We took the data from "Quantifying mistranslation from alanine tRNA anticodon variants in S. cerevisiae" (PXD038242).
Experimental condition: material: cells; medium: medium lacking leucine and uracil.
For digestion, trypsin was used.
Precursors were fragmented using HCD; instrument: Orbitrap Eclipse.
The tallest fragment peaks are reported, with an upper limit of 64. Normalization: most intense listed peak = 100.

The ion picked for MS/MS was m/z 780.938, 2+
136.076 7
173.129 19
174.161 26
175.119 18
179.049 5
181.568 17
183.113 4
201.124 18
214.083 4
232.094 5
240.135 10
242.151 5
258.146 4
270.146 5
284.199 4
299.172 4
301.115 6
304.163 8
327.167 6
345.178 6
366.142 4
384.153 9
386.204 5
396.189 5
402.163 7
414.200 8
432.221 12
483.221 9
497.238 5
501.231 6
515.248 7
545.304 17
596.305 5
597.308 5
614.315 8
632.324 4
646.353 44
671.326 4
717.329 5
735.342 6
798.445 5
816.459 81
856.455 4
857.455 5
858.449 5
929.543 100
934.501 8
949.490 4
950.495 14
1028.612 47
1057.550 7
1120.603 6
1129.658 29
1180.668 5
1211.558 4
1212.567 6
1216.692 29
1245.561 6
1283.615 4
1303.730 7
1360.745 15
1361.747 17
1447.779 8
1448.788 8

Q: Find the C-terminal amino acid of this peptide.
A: The residue is arginine (R).

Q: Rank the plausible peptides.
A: LSGSSTVIK(ac)TLQER
Probability correct: 0.99

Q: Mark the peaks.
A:
y1 175.119
y2 304.163
y3 432.221
y4 545.304
y5 646.353
y6 816.459
y7 929.543
y8 1028.612
y10 1216.692
y11 1303.730
y12 1360.745
y13 1447.779
b2 201.124
b3 258.146
b4 345.178
b7 632.324
b11 1129.658
y6-H2O 798.445
b2-H2O 183.113
b3-H2O 240.135
b4-H2O 327.167
b5-H2O 414.200
b6-H2O 515.248
b7-H2O 614.315
a2 173.129
int(SGS-H2O) 214.083
int(SGS) 232.094
int(LQ) 242.151
int(IK(ac)) 284.199
y12 iso1 1361.747
y13 iso1 1448.788

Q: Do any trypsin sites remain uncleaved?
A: No missed cleavages.

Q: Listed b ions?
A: b2, b3, b4, b7 and b11.

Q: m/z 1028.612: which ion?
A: What appears at m/z 1028.612 is y8, namely the last 8 residues (VIKTLQER), charge 1+.

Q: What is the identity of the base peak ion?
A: For m/z 929.543, the assignment is y7: the last 7 residues (IKTLQER), charge 1+.